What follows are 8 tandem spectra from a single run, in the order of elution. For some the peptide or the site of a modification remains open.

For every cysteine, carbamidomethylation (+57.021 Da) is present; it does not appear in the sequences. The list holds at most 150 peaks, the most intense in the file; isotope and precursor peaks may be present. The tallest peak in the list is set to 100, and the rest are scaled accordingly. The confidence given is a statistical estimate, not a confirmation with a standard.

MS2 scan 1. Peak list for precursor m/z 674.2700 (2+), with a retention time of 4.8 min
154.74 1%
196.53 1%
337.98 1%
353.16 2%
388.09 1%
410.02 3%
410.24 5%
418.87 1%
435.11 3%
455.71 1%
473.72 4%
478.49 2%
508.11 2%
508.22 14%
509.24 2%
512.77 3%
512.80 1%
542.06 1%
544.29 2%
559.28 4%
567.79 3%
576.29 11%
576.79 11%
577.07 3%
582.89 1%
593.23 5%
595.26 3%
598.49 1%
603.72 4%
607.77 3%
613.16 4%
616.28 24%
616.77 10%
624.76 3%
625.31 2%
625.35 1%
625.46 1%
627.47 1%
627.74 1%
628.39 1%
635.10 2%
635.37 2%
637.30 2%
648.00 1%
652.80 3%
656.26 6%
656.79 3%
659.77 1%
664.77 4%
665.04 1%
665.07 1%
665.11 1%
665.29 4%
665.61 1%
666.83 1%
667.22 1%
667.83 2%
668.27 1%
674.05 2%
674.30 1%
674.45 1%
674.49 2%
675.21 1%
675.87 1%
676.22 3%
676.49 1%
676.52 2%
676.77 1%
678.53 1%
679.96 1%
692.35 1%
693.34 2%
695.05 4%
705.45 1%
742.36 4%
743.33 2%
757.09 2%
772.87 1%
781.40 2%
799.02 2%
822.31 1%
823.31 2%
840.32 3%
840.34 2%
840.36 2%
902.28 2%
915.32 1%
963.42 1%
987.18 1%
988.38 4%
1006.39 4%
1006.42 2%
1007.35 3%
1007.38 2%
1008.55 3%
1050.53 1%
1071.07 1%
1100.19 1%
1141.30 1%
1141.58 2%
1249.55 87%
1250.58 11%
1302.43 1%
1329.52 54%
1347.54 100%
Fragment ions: y4 508.22, y5 595.26, b7 840.32, y4-H3PO4 410.24, y8-NH3 963.42, b7-H3PO4 742.36, b7-H2O 822.31, b7-NH3 823.31, b9-H3PO4 1006.39, prec 1347.54
Possible peptides:
1. ET[Phospho]GQTRSPS[Phospho]PK: 60%
2. ETGQT[Phospho]RSPS[Phospho]PK: 10%
3. ET[Phospho]GQTRS[Phospho]PSPK: 10%
4. ETGQTRS[Phospho]PS[Phospho]PK: 10%

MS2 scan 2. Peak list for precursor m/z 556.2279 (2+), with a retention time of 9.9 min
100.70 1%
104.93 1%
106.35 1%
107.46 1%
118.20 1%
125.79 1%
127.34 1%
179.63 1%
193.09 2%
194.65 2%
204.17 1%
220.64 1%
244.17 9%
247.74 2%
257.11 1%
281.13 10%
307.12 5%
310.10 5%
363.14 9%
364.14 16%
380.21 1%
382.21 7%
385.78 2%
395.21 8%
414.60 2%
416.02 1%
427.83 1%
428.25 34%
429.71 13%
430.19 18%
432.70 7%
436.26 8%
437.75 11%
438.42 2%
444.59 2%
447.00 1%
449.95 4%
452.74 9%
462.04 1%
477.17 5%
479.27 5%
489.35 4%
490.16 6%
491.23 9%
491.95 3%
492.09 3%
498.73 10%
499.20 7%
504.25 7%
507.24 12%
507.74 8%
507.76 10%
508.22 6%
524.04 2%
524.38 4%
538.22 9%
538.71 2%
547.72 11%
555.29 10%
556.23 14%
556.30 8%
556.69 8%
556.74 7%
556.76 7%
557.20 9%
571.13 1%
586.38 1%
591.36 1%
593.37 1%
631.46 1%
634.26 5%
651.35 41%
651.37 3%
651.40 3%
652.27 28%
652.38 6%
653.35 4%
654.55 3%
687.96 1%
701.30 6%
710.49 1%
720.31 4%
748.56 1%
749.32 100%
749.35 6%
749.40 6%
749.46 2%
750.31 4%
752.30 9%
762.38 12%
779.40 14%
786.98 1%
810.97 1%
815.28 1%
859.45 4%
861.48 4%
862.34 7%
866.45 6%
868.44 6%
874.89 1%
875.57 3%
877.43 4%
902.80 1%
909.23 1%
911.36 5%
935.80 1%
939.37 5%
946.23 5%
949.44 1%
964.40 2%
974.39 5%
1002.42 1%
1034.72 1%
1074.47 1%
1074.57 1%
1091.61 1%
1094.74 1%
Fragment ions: y2 244.17, y4 428.25, y6 652.27, y7 749.32, y9 964.40, y6-H2O 634.26, y7-H3PO4 651.35, y8-H3PO4 779.40, y8-H2O++ 430.19, y9-H3PO4 866.45, b5-H2O 499.20, prec-H3PO4++ 507.24, prec-NH3++ 547.72, prec++ 556.23, prec-H3PO4++ iso1 507.74
Possible peptides:
1. M[Oxidation]SQPGS[Phospho]PSPK: 85%
2. M[Oxidation]SQPGSPS[Phospho]PK: 15%
Modifications: oxidation on M1 and phosphorylation on S6
Elemental formula: C42H71N12O19PS
Calculated monoisotopic mass: 1110.4417 Da
Mass error: -0.4 ppm

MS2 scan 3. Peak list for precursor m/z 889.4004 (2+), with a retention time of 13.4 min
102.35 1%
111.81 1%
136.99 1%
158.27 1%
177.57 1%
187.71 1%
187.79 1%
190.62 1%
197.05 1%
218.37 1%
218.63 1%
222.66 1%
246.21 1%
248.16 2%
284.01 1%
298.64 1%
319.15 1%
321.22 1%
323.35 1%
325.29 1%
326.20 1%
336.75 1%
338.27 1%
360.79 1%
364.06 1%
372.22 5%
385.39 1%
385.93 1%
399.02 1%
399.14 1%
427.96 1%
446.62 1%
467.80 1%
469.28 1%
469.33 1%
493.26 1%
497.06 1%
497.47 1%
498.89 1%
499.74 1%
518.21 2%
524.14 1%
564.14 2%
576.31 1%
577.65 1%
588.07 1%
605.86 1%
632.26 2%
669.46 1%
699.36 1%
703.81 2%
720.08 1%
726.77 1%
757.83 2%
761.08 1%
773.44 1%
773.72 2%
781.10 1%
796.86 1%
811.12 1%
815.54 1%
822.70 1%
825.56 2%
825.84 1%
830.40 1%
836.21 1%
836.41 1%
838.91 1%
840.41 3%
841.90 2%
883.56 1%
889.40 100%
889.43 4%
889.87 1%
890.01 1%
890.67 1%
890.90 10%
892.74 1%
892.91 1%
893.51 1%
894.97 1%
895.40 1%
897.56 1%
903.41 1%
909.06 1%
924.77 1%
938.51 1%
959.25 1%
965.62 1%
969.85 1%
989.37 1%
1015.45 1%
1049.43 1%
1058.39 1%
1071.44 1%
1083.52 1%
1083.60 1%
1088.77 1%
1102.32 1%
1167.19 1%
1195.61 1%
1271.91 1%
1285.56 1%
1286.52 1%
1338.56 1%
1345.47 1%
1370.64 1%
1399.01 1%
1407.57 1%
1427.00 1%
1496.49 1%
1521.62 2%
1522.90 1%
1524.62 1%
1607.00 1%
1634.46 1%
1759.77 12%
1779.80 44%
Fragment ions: y2 248.16, y5 493.26, y8 836.41, y13 1521.62, b3 372.22, b4 469.28, b6 699.36, b8 1071.44, prec-H3PO4++ 840.41, prec++ 889.40
Possible peptides:
1. KKDPETY[Phospho]EVDSGTTK: 98%
Modifications: phosphorylation on Y7
Elemental formula: C72H117N18O32P
Calculated monoisotopic mass: 1776.7819 Da
Mass error: +2.4 ppm

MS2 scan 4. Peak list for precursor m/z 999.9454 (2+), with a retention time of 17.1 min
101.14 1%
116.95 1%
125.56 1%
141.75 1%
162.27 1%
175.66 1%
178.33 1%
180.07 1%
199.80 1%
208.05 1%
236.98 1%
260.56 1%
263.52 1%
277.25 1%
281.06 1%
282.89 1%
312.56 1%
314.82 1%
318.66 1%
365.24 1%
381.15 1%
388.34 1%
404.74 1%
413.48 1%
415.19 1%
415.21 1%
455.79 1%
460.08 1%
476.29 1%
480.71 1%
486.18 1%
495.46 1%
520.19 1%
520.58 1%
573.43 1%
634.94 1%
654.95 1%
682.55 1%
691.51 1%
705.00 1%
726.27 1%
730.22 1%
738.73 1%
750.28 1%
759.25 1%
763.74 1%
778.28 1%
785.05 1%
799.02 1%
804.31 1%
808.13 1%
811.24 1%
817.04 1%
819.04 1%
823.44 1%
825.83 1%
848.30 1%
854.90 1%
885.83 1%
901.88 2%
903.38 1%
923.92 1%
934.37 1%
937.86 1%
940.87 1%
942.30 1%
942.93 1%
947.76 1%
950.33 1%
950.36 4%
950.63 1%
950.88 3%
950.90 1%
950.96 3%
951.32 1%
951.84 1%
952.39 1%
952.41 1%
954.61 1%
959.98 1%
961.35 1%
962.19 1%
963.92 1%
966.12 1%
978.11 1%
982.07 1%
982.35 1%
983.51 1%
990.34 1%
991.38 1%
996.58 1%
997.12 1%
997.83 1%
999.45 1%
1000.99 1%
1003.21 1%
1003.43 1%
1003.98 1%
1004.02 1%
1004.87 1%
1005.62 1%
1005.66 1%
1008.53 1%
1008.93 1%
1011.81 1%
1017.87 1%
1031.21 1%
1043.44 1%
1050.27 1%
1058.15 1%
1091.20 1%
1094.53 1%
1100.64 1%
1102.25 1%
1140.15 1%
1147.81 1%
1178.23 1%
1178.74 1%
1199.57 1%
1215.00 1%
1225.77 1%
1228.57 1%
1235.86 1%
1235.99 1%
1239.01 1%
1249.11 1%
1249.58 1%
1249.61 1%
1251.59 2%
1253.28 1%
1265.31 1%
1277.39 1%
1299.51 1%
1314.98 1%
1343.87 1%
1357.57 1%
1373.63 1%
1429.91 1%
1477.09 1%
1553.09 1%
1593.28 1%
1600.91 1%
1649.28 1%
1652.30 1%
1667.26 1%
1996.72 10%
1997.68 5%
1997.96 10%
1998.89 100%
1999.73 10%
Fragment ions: y4 476.29, y13 1249.61, b4 415.21, b7 750.28, b9 934.37, prec-H3PO4++ 950.96, prec 1998.89
Possible peptides:
1. GNSRPGT[Phospho]PSAEGGSTSSTLR: 15%
2. GNSRPGTPSAEGGS[Phospho]TSSTLR: 10%
3. GNSRPGTPS[Phospho]AEGGSTSSTLR: 10%
4. GNSRPGTPSAEGGSTS[Phospho]STLR: 10%

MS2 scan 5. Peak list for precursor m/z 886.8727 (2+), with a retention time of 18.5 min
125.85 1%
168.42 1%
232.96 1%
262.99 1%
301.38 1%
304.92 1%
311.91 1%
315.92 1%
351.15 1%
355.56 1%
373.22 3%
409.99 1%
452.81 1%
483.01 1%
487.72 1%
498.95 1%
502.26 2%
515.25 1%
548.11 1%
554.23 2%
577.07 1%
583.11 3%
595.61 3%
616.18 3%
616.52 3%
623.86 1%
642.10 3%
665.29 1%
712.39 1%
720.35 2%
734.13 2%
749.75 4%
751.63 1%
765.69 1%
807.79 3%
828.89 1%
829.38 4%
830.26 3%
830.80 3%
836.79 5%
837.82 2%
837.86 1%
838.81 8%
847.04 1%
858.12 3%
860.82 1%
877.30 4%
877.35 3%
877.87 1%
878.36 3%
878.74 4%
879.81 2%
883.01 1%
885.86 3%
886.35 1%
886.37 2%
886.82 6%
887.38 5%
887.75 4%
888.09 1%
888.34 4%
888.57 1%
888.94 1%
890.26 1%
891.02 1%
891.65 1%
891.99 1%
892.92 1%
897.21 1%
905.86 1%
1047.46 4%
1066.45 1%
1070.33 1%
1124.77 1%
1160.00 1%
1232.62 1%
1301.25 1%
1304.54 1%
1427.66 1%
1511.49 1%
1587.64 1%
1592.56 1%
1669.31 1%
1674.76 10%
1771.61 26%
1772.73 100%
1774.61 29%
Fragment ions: y3 373.22, y4 502.26, y14 1587.64, b9 877.35, prec-H2O++ 877.87, prec-NH3++ 878.36, prec 1772.73
Possible peptides:
1. KGSDSDTDAS[Phospho]NLETPR: 80%

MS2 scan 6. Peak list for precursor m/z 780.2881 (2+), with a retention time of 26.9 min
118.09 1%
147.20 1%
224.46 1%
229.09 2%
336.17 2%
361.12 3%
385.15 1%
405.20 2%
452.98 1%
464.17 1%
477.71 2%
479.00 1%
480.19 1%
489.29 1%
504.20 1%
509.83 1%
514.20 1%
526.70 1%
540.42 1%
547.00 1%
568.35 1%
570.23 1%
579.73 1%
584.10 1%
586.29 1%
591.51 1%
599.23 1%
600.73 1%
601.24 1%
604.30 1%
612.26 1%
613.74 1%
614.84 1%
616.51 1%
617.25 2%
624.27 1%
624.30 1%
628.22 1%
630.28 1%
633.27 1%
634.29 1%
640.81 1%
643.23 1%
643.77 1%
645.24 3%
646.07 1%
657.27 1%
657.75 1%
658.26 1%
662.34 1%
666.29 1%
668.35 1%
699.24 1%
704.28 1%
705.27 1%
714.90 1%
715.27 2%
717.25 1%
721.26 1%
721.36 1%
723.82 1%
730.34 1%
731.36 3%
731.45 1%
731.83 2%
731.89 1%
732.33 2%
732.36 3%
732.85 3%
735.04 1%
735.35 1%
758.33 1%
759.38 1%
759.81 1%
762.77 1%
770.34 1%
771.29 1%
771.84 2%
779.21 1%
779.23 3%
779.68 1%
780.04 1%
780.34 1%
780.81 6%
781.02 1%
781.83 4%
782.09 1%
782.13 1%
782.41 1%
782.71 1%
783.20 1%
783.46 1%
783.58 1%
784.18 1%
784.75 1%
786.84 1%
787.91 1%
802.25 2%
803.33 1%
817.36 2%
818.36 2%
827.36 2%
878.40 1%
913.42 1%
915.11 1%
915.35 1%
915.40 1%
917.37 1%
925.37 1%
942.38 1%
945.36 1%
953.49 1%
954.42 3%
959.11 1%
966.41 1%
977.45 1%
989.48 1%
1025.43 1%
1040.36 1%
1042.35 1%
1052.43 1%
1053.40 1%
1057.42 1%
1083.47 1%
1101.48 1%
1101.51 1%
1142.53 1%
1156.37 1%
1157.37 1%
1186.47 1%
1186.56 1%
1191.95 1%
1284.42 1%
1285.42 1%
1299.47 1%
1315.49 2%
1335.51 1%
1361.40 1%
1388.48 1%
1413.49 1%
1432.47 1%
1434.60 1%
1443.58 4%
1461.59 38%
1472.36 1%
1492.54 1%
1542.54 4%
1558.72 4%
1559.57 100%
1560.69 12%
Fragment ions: y3 405.20, y6 802.25, y7 915.35, y8++ 526.70, y10++ 657.75, b3 361.12, b5 645.24, b6 758.33, b8 1040.36, b10 1284.42, b11 1413.49, y5-H2O 617.25, y6-H3PO4 704.28, y7-H3PO4 817.36, y8-H3PO4 954.42, y8-H3PO4++ 477.71, y9-H3PO4 1101.48, b5-NH3 628.22, b7-H3PO4 827.36, b8-H3PO4 942.38, b9-H3PO4 1057.42, b11-H3PO4 1315.49, b11-H3PO4++ 658.26, a6 730.34, prec-H2O++ 771.29, prec 1559.57, y6-H3PO4 iso1 705.27, y7-H3PO4 iso1 818.36, b10 iso1 1285.42
Possible peptides:
1. MNDFHIS[Phospho]DDEEK: 90%
Modifications: phosphorylation on S7
Elemental formula: C61H91N16O28PS
Calculated monoisotopic mass: 1558.5647 Da
Mass error: -2.0 ppm

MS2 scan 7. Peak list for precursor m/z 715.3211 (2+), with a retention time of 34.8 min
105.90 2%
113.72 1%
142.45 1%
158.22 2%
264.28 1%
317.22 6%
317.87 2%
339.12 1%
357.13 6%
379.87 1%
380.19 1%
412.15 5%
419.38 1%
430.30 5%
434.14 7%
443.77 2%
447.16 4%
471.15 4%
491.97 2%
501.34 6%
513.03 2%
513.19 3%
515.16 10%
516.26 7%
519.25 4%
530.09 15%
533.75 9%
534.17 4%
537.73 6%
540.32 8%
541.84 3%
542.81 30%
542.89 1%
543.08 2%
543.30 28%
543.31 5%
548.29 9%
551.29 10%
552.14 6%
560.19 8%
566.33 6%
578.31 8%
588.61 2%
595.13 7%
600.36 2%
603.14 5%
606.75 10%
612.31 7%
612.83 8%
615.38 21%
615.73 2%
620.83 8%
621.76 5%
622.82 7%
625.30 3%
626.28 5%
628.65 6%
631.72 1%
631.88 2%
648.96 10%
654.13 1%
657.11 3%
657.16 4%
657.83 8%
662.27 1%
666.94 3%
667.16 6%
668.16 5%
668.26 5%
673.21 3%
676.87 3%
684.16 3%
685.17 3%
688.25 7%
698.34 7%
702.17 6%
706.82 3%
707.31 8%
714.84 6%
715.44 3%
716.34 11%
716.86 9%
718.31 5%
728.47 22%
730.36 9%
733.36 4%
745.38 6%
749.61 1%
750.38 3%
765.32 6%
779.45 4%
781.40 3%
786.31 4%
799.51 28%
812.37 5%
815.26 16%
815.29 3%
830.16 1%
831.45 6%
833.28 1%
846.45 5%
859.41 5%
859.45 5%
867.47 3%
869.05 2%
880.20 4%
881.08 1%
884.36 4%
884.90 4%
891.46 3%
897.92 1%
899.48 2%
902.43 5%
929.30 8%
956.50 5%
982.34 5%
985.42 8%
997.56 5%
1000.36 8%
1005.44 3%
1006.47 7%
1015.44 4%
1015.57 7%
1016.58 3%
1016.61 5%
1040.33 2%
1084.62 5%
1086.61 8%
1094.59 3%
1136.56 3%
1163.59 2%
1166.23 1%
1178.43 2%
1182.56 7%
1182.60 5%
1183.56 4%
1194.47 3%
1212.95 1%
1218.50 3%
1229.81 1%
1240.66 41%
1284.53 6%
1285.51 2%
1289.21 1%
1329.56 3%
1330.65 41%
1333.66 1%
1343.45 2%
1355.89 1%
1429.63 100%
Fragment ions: y3 317.22, y4 430.30, y5 501.34, y6 615.38, y7 728.47, y8 799.51, y10 1015.57, y11 1182.56, b4 530.09, b6 702.17, b7 815.26, b8 929.30, b9 1000.36, y10-H2O 997.56, y11-H3PO4 1084.62, y11-H3PO4++ 542.81, y12-H3PO4++ 622.82, b6-H2O 684.16, b9-H2O 982.34, b10-H3PO4 1015.44, b11-H2O 1194.47, prec-NH3++ 706.82, prec 1429.63, y10 iso1 1016.58, y11 iso1 1183.56
Possible peptides:
1. SCS[Phospho]DTALNAIVAK: 95%
Modifications: phosphorylation on S3
Elemental formula: C55H97N16O24PS
Calculated monoisotopic mass: 1428.6320 Da
Mass error: -3.0 ppm

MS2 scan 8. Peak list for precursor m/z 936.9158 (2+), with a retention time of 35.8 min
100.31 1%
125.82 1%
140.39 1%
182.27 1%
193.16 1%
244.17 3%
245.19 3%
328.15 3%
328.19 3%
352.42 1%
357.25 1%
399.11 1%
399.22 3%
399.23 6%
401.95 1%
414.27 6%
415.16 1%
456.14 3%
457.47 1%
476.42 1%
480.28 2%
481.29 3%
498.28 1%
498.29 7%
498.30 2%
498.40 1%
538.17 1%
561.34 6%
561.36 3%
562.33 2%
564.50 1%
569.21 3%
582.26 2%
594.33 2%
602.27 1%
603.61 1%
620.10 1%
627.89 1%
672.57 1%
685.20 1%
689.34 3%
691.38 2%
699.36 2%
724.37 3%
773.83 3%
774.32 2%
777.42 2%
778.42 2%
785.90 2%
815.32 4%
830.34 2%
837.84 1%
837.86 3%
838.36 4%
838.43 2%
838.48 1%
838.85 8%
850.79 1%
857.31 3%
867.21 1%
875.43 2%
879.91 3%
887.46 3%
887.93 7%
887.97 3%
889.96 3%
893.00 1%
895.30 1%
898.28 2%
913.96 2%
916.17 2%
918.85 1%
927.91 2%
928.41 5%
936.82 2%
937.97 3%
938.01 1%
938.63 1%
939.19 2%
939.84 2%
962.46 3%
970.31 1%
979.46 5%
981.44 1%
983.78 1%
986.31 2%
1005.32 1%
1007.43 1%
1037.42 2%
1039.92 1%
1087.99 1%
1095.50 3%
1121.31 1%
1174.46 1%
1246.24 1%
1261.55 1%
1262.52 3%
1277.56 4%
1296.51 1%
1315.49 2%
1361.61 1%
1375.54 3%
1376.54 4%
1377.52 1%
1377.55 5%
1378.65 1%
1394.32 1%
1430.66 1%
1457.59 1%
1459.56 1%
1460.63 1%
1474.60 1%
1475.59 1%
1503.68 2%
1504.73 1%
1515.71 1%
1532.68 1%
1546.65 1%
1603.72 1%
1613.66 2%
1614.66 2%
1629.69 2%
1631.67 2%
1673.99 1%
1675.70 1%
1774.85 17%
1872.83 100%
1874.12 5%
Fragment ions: y2 244.17, y3 357.25, y4 414.27, y5 561.34, y7 777.42, y10 1174.46, y12 1375.54, y13 1474.60, y15++ 837.86, b3 328.19, b4 399.23, b5 498.29, b7 699.36, b13 1459.56, b15 1629.69, y8-NH3 875.43, y11-H3PO4++ 582.26, y12-H3PO4 1277.56, y13-NH3 1457.59, b5-H2O 480.28, b6-H2O 594.33, b13-H3PO4 1361.61, prec-H3PO4++ 887.93, prec-H2O++ 927.91, prec-NH3++ 928.41, prec 1872.83, y15++ iso1 838.36, y12 iso1 1376.54, y12 iso2 1377.55
Possible peptides:
1. VVEAVNSDS[Phospho]DSEFGIPK: 50%
2. VVEAVNS[Phospho]DSDSEFGIPK: 45%
3. VVEAVNSDSDS[Phospho]EFGIPK: 5%

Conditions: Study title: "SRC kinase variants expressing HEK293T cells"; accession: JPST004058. The sample was obtained from Homo sapiens. Conditions of this sample: strain: HEK293T; material: cell lysate; extract: TiO2 phosphopeptide enrichment. Digestion enzyme: trypsin.